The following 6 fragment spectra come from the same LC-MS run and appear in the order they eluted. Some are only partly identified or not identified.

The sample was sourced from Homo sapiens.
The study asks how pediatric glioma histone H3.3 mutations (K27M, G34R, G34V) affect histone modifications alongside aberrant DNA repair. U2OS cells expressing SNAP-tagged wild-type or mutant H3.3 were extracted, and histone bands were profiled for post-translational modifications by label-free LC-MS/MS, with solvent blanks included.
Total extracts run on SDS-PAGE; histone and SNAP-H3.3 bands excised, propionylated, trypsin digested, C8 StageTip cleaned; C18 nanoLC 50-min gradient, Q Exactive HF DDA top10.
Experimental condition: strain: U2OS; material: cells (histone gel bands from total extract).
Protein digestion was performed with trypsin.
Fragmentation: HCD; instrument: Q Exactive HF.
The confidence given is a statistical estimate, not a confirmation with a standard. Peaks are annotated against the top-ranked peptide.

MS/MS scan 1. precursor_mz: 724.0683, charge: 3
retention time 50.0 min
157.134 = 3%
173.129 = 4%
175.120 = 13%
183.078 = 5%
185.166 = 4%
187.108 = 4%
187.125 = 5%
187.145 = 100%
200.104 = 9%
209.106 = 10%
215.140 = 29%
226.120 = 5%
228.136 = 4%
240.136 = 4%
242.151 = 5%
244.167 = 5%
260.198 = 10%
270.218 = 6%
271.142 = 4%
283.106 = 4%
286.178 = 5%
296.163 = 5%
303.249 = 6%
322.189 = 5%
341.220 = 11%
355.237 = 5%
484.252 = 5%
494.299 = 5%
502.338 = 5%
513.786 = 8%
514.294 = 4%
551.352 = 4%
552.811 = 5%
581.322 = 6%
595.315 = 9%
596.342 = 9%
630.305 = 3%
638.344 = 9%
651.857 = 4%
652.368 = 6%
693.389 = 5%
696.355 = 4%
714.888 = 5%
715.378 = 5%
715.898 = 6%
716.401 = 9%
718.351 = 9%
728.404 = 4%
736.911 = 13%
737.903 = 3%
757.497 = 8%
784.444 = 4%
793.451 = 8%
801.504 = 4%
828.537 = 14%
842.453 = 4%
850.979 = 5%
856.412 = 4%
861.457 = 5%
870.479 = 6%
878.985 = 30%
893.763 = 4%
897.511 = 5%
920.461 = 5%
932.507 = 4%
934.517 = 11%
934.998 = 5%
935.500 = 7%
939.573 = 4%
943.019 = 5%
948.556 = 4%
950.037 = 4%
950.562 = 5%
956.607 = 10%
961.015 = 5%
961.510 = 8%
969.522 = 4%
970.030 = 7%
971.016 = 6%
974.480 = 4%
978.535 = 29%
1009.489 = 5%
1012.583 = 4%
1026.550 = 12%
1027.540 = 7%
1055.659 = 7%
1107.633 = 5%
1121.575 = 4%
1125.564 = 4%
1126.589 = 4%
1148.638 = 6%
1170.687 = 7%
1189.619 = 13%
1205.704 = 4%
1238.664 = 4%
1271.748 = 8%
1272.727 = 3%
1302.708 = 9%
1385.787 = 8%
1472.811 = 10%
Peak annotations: y2 = 260.198, y4 = 502.338, y6 = 757.497, y7 = 828.537, y8 = 956.607, y9 = 1055.659, y10 = 1170.687, y11 = 1271.748, y12 = 1385.787, y12++ = 693.389, y13 = 1472.811, y13++ = 736.911, y14++ = 793.451, y16++ = 878.985, y17++ = 943.019, y18++ = 978.535, b2 = 215.140, b3 = 286.178, y8-NH3 = 939.573, y13-NH3++ = 728.404, y14-H2O++ = 784.444, y16-NH3++ = 870.479, y17-NH3++ = 934.517, y18-H2O++ = 969.522, y18-NH3++ = 970.030, y19-NH3++ = 1026.550, a2 = 187.145, int(AQ) = 200.104, int(NL) = 228.136, int(QAA) = 271.142
ID: TIAQGNLSNTDVQAAK[+56.0262]NKLK
How sure: fairly confident
Also possible: -
Intensity explained: 49%
Organism: Homo sapiens
Order not fixed by the main ion series: T1-I2, G5-N6, A15-K16, N17-K18, L19-K20

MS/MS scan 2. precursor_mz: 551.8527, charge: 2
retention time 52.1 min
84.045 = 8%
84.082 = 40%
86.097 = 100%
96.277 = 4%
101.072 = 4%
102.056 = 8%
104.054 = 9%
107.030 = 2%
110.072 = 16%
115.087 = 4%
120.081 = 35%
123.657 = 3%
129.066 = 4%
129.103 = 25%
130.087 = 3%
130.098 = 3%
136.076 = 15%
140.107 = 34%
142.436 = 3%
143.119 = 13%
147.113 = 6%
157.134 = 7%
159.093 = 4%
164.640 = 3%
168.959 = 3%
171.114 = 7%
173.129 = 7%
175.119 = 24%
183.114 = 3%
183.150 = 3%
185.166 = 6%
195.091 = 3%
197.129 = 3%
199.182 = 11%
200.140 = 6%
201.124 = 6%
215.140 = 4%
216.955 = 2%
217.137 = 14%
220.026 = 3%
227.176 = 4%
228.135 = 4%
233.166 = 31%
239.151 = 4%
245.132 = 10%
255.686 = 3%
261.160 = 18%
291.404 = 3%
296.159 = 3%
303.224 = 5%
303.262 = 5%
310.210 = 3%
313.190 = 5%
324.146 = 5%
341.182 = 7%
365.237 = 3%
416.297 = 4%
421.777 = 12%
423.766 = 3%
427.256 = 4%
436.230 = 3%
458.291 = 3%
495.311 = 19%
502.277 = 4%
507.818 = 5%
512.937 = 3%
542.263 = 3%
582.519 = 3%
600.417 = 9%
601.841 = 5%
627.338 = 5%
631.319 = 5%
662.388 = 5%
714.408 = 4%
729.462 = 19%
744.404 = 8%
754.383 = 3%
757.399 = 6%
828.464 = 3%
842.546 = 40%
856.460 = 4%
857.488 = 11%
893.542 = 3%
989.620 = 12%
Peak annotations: y1 = 175.119, y3 = 416.297, y4 = 600.417, y5 = 729.462, y5++ = 365.237, y6 = 842.546, y6++ = 421.777, y7 = 989.620, y7++ = 495.311, b2 = 261.160, a2 = 233.166, int(LEK[+56.0262]) = 427.256, imm. E-H2O = 84.045, imm. K-NH3 = 84.082, imm. L/I = 86.097, imm. E = 102.056, imm. F = 120.081
ID: IFLEK[+56.0262]LKR
How sure: leaning
Also possible: IFLEKLK[+56.0262]R - doubtful
Too few site-determining ions to place the modification firmly.
Organism: Homo sapiens

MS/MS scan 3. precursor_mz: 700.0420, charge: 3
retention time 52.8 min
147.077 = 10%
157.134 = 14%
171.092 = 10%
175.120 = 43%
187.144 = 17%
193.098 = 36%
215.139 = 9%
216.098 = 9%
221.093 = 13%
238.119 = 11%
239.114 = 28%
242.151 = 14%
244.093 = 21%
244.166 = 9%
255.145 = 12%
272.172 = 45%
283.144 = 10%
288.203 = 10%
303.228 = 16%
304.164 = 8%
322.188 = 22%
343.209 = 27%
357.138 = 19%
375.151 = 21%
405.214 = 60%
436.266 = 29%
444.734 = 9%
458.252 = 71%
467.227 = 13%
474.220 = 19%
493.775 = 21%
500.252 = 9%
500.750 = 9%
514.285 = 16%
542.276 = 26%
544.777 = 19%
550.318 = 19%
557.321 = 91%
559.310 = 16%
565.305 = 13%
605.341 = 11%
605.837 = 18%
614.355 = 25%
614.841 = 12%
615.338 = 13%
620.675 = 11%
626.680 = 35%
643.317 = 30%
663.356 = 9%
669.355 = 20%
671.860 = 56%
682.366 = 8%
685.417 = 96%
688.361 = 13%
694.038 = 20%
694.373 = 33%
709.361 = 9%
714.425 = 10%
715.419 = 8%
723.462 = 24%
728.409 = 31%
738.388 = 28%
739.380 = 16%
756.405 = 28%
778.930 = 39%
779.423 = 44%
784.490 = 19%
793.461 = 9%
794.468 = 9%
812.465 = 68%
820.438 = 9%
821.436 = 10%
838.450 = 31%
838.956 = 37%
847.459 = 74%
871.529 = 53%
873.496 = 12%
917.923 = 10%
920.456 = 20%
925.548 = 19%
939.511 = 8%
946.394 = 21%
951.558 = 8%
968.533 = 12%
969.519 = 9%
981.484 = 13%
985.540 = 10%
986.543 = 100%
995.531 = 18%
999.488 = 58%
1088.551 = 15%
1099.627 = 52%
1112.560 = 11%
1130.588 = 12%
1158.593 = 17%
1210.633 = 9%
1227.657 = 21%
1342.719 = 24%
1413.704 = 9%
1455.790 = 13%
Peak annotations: y1 = 175.120, y2 = 272.172, y3 = 458.252, y4 = 557.321, y5 = 685.417, y5++ = 343.209, y6 = 784.490, y7++ = 436.266, y8 = 986.543, y8++ = 493.775, y9 = 1099.627, y9++ = 550.318, b2 = 221.093, b8++ = 500.252, b12 = 1413.704, y2-NH3 = 255.145, y8-H2O = 968.533, y8-NH3 = 969.519, y10-H2O++ = 605.341, y10-NH3++ = 605.837, y14-NH3++ = 838.450, b8-H2O = 981.484, a2 = 193.098, precursor-H2O+++ = 694.038, precursor-NH3+++ = 694.373, int(TL-CO) = 187.144, int(TL) = 215.139, int(HT) = 239.114, int(QI) = 242.151, b8++ M+1 = 500.750, y14-NH3++ M+1 = 838.956
ID: GYK[+57.0215]HTLNQIDSVKVWPR
How sure: tentative
Also possible: -

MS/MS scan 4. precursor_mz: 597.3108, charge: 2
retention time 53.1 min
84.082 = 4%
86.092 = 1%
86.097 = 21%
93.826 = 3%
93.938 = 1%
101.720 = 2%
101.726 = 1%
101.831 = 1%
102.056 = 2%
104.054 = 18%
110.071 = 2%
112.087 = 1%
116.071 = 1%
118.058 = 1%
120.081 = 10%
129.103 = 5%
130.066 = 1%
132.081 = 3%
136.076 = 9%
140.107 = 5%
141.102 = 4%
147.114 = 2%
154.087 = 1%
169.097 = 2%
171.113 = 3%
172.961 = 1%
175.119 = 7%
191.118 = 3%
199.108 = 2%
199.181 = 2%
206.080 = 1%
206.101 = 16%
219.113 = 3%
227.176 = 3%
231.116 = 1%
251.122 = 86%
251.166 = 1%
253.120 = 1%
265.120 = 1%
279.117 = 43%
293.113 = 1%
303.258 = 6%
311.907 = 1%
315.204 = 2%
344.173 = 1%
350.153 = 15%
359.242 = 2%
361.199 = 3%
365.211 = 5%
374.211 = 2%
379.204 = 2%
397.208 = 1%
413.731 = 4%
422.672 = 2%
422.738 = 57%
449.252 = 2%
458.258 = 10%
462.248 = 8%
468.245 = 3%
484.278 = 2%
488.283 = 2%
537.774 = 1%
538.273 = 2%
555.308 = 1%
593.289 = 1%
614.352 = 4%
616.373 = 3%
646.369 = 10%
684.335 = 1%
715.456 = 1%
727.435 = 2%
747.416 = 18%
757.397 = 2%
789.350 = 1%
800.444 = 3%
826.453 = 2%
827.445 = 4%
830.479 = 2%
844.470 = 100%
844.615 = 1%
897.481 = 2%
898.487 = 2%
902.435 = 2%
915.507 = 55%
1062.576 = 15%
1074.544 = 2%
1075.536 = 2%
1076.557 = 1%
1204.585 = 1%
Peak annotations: y1 = 175.119, y2 = 361.199, y3 = 462.248, y4 = 646.369, y5 = 747.416, y5++ = 374.211, y6 = 844.470, y6++ = 422.738, y7 = 915.507, y7++ = 458.258, y8 = 1062.576, b2 = 279.117, b3 = 350.153, y2-NH3 = 344.173, y5-H2O++ = 365.211, y6-H2O = 826.453, y6-NH3 = 827.445, y6-H2O++ = 413.731, y7-NH3 = 898.487, y7-H2O++ = 449.252, a2 = 251.122, int(AP-CO) = 141.102, int(AP) = 169.097, int(PT-CO) = 171.113, int(FA-CO) = 191.118, int(PT) = 199.108, int(FA) = 219.113, int(PTK[+56.0262]T) = 484.278, imm. M = 104.054, imm. R-NH3 = 112.087, imm. F = 120.081
ID: MFAPTK[+56.0262]TWR
How sure: fairly confident
Also possible: -
Intensity explained: 76%
Organism: Homo sapiens
Order not fixed by the main ion series: none

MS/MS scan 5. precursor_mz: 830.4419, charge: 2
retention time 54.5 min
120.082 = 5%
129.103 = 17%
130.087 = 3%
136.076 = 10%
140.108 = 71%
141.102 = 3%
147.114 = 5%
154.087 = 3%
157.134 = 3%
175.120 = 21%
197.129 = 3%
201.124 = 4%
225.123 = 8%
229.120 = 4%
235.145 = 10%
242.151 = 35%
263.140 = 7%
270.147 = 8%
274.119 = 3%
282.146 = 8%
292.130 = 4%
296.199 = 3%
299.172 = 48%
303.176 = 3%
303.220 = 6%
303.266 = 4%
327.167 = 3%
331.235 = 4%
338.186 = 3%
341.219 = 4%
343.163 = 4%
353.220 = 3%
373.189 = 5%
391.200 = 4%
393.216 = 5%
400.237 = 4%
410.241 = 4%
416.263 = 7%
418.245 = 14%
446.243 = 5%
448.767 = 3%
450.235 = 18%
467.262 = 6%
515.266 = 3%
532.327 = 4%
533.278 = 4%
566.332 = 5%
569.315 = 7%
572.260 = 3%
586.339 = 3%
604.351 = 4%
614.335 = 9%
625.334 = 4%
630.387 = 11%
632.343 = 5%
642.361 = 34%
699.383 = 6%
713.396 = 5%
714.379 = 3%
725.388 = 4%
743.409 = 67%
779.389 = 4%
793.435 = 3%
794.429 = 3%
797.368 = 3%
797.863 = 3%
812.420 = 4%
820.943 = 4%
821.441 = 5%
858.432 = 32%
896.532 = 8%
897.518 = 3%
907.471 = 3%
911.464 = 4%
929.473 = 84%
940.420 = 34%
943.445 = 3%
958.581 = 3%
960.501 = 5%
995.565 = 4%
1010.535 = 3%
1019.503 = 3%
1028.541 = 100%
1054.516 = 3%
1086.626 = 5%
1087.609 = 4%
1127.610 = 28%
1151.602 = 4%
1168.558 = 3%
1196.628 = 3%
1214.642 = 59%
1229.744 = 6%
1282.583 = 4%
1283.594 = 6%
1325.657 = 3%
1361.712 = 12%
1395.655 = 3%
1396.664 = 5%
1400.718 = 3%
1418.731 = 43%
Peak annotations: y1 = 175.120, y2 = 303.176, y3 = 416.263, y5 = 642.361, y6 = 743.409, y7 = 858.432, y8 = 929.473, y9 = 1028.541, y10 = 1127.610, y11 = 1214.642, y12 = 1361.712, y13 = 1418.731, b2 = 242.151, b3 = 299.172, b4 = 446.243, b5 = 533.278, b6 = 632.343, y5-NH3 = 625.334, y8-H2O = 911.464, y9-H2O = 1010.535, y11-H2O = 1196.628, y13-H2O = 1400.718, b2-NH3 = 225.123, b3-NH3 = 282.146, b5-H2O = 515.266, b6-H2O = 614.335, b7-H2O = 713.396, b7-NH3 = 714.379, b8-NH3++ = 393.216, b9-H2O++ = 450.235, a4 = 418.245, a6 = 604.351, precursor-H2O++ = 821.441, int(GFS-H2O) = 274.119, int(GFS) = 292.130, int(GFSV) = 391.200, imm. F = 120.082
ID: GK[+56.0262]GFSVVADTPELQR
How sure: fairly confident
Also possible: -
Intensity explained: 64%
Organism: Homo sapiens
Order not fixed by the main ion series: G1-K2, P11-E12

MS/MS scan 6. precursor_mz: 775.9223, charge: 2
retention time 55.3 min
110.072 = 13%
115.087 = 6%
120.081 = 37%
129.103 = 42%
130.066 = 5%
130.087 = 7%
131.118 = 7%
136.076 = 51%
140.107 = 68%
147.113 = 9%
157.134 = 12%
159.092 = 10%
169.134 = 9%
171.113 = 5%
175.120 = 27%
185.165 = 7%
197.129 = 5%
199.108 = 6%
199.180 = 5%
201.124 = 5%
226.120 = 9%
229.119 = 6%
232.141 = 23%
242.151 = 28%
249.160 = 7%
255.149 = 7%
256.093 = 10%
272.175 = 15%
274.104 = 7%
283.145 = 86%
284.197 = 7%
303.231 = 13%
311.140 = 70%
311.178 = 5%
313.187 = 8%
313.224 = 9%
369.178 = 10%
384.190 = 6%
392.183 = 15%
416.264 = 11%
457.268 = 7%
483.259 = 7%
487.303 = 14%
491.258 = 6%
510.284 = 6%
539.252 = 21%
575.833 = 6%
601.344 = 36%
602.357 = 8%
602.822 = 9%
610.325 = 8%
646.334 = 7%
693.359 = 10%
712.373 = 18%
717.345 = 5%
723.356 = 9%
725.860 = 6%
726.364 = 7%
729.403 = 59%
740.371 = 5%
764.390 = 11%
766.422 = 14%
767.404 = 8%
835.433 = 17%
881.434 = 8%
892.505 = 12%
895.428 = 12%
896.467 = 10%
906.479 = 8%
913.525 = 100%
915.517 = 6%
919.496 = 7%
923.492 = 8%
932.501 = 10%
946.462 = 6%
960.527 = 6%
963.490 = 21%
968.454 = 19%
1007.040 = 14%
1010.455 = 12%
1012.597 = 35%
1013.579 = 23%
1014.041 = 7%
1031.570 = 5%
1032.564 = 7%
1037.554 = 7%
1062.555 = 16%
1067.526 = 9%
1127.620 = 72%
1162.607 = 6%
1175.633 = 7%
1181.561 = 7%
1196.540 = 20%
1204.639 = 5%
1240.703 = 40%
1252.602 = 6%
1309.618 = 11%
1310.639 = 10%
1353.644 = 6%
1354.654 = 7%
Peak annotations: y1 = 175.120, y2 = 232.141, y3 = 416.264, y4 = 487.303, y5 = 601.344, y6 = 729.403, y7 = 913.525, y7++ = 457.268, y8 = 1012.597, y9 = 1127.620, y10 = 1240.703, b2 = 311.140, b4 = 539.252, y6-NH3 = 712.373, b7-H2O = 932.501, a2 = 283.145, precursor-NH3++ = 767.404, int(LD-CO) = 201.124, int(LD) = 229.119, int(K[+56.0262]G) = 242.151, int(VK[+56.0262]) = 284.197, int(K[+56.0262]Q) = 313.187, int(YLD) = 392.183, imm. F = 120.081, imm. Y = 136.076
ID: FYLDVK[+56.0262]QNAK[+56.0262]GR
How sure: fairly confident
Also possible: -
Intensity explained: 51%
Order not fixed by the main ion series: F1-Y2